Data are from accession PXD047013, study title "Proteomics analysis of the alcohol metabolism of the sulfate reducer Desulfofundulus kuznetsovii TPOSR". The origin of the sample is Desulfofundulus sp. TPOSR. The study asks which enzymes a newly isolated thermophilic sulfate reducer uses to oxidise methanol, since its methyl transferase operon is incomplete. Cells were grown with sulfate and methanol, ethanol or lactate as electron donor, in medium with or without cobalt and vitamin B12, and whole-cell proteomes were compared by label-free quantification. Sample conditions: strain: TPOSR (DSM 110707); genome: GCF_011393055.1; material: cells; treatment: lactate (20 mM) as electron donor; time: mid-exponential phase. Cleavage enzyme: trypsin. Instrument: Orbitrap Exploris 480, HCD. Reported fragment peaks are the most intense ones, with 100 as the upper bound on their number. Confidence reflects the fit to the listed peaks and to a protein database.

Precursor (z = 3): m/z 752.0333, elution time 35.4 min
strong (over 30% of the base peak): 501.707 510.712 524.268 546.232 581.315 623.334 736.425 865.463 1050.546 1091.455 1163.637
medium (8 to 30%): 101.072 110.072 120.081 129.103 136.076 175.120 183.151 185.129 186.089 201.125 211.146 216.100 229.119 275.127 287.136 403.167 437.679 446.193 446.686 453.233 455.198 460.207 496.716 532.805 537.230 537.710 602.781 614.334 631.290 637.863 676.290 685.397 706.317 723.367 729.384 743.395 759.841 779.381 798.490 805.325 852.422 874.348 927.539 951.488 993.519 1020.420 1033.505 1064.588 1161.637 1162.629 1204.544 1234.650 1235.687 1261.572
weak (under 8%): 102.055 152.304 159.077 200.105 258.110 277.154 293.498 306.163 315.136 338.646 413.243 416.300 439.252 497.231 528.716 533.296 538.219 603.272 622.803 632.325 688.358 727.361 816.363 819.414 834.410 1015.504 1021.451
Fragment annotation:
1050.546 y9
546.232 b10^2
510.712 b9^2
623.334 y5
501.707 b9-H2O^2
865.463 y7
736.425 y6
1163.637 y10
524.268 y4
1091.455 b10
1234.650 y11
993.519 y8
805.325 b7
446.686 b8^2
759.841 b14^2
1020.420 b9
101.072 imm. Q
1204.544 b11
537.230 b10-H2O^2
453.233 y3
437.679 b8-H2O^2
874.348 b8-H2O
120.081 imm. F
275.127 b2
110.072 imm. H
602.781 b11^2
676.290 b6
186.089 int(GQ)
403.167 b7^2
175.120 y1
1033.505 y9-NH3
537.710 b10-NH3^2
1261.572 b12
216.100 int(QS)
460.207 b4
185.129 int(AL)
631.290 b12^2
287.136 int(SQA)
200.105 int(QA)
258.110 int(QE)
338.646 b6^2
413.243 int(EIVA)
306.163 y2
816.363 b15^2
102.055 imm. E
Peptide: HHGQSEESQALGQEIVAFMR
Chance of being right: 50%
Other candidates: HHGQSEESQAIGQEIVAFMR, 50%
I/L variants: identical fragment masses.